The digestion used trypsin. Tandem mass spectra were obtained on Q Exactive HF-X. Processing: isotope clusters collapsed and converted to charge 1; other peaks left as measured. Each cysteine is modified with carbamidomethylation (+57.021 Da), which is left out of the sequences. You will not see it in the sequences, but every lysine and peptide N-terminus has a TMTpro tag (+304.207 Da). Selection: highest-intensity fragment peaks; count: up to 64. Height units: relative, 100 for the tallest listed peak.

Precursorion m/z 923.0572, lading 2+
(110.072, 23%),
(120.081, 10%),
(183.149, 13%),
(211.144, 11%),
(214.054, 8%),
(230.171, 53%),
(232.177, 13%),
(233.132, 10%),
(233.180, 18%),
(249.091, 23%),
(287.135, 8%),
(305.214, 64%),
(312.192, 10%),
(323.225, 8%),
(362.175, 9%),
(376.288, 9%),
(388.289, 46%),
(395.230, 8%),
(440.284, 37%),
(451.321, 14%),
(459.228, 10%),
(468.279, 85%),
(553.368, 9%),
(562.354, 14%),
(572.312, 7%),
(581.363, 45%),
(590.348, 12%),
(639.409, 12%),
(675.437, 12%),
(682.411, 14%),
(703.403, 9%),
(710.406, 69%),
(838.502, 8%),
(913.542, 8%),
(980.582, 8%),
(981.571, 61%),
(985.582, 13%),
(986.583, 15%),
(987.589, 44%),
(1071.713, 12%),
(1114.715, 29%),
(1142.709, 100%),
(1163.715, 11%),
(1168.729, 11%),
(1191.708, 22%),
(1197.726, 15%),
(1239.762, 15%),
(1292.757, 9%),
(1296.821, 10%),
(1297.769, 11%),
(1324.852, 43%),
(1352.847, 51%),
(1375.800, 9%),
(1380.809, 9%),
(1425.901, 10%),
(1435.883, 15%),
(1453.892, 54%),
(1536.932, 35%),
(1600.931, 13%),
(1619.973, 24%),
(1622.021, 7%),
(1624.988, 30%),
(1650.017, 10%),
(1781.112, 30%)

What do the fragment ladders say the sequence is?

In neutral form, the 2+ precursor at m/z 923.0572 has a mass of 1844.100 Da.

The b series goes from the N-terminus, and its starting value is a proton (1.007):
b1 468.279: +467.272 = Y with the terminal +304.21
b2 581.363: +113.084 = L/I
b3 710.406: +129.043 = E
b4 1142.709: +432.303 = K(+304.21)
b5 1239.762: +97.053 = P
b6 1352.847: +113.085 = L/I
b7 1453.892: +101.045 = T
b8 1600.931: +147.039 = M(+15.99)
Final b -> MH+ less water: 226.17 = a mass that would fit L/I + L/I

From these steps alone: YLEKPLTM[+15.9949][gap 226.17]. I and L are not distinguished.

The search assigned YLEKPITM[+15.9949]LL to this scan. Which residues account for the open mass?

226.17: LL, 226.168 by calculation
The whole peptide comes to 1844.098 Da, against 1844.100 measured.

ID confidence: 99%
Annotation: 305.21 = intact tag, 312.19 = internal-PIT, 362.18 = internal-ITM[+15.9949], 440.28 = a1, 459.23 = internal-PITM[+15.9949], 468.28 = b1, 553.37 = a2, 572.31 = internal-PITM[+15.9949]L, 581.36 = b2, 639.41 = y6-CH4SO, 675.44 = internal-LEK, 682.41 = a3, 703.40 = y6, 710.41 = b3, 1071.71 = y7-CH4SO, 1114.72 = a4, 1142.71 = b4, 1239.76 = b5, 1324.85 = a6, 1352.85 = b6, 1425.90 = a7, 1435.88 = b7-H2O, 1453.89 = b7, 1536.93 = b8-CH4SO, 1600.93 = b8, 1650.02 = b9-CH4SO